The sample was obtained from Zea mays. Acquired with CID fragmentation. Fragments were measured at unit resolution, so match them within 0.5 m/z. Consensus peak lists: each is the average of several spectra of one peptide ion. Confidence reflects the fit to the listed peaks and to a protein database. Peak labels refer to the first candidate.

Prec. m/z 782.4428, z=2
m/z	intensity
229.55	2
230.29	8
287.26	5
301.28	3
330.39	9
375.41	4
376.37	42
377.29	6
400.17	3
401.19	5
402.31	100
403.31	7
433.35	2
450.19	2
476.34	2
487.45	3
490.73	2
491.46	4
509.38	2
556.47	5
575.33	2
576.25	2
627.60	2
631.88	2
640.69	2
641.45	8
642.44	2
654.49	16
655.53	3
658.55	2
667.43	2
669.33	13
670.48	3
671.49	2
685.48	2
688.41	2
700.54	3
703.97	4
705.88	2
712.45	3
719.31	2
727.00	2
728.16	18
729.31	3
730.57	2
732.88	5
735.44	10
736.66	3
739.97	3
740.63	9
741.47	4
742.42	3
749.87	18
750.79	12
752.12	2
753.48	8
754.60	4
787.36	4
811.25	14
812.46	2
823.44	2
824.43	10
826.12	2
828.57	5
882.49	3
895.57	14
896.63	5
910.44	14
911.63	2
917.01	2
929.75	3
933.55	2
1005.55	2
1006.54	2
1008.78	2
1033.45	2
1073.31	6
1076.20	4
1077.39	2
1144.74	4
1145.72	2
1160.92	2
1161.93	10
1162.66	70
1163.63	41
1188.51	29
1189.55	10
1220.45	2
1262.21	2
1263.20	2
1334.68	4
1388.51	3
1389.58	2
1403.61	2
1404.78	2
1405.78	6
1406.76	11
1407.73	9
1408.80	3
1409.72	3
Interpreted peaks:
* 376.37 = y1 +K(tmt)
* 491.46 = y2 +D
* 654.49 = y3 +Y
* 753.48 = y4 +V
* 824.43 = y5 +A
* 895.57 = y6 +A
* 1162.66 = y9 +PGI
* 287.26 = b1 +(tmt)-G
* 402.31 = b2 +D
* 556.47 = b4 +PG
* 669.33 = b5 +I
* 740.63 = b6 +A
* 811.25 = b7 +A
* 910.44 = b8 +V
* 1188.51 = b10 +YD
* 735.44 = y4-H2O
* 1144.74 = y9-H2O
* 641.45 = a5
* 712.45 = a6
* 882.49 = a8
* 377.29 = y1 M+1
* 403.31 = b2 M+1
* 655.53 = y3 M+1
* 670.48 = b5 M+1
* 741.47 = b6 M+1
* 754.60 = y4 M+1
* 896.63 = y6 M+1
* 911.63 = b8 M+1
* 1163.63 = y9 M+1
* 1189.55 = b10 M+1
ID: (tmt)-GDPGIAAVYDK(tmt)
Estimated confidence: 0.99
Modified residues: a TMT 6/10/11-plex tag on the N-terminus and a TMT 6/10/11-plex tag on K11
Explained intensity: 65%
Bonds covered: 9 of 10